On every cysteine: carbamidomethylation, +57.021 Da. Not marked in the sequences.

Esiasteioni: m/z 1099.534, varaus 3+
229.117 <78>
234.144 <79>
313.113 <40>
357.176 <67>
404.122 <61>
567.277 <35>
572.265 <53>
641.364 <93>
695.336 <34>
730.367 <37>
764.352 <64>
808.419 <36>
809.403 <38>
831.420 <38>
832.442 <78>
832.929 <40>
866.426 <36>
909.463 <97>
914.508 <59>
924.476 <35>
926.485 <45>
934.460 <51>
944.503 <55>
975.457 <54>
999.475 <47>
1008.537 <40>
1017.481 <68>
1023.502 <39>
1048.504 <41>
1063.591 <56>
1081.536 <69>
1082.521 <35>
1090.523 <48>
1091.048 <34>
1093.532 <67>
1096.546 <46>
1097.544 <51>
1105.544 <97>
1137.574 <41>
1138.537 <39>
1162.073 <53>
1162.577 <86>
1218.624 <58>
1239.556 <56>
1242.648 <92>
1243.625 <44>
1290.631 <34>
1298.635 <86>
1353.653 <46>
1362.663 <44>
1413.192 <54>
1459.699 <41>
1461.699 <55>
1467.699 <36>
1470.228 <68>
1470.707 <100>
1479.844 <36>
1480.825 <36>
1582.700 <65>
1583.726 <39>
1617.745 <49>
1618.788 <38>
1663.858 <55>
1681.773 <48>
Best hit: DIQNTQCLLNVEHLSAGCPHVTLQFADSK via the M+1 peak
Reliability: probable, 90%
Calculated monoisotopic mass: 3294.5761 Da | Explained intensity: 47% | Precursor neutral mass: 3295.580 Da (M+1 peak) | Order not shown by the fragments: D1-I2, V11-E12, H13-L14, S15-A16, G17-C18, P19-H20, F25-D27, S28-K29
Labelled peaks: 234.144 is y2 | 567.277 is y5 | 695.336 is y6 | 808.419 is y7 | 909.463 is y8 | 1008.537 is y9 | 1242.648 is y11 | 1459.699 is y13 | 730.367 is y13²⁺ | 1617.745 is y15 | 809.403 is y15²⁺ | 934.460 is y17²⁺ | 1048.504 is y19²⁺ | 1105.544 is y20²⁺ | 1162.073 is y21²⁺ | 1218.624 is y22²⁺ | 1298.635 is y23²⁺ | 1362.663 is y24²⁺ | 1413.192 is y25²⁺ | 1470.228 is y26²⁺ | 229.117 is b2 | 357.176 is b3 | 572.265 is b5 | 1096.546 is y20-H2O²⁺ | 1353.653 is y24-H2O²⁺ | 1461.699 is y26-NH3²⁺ | 1093.532 is precursor-NH3³⁺ | 1162.577 is y21²⁺+i

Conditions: The sample was taken from Homo sapiens. Sample details: material: lung tissue; clinical group: lung adenocarcinoma tumor; method: nanoLC-MS/MS, Q Exactive Plus, data-dependent, label-free. Proteins were digested with trypsin. Fragmentation was done with HCD.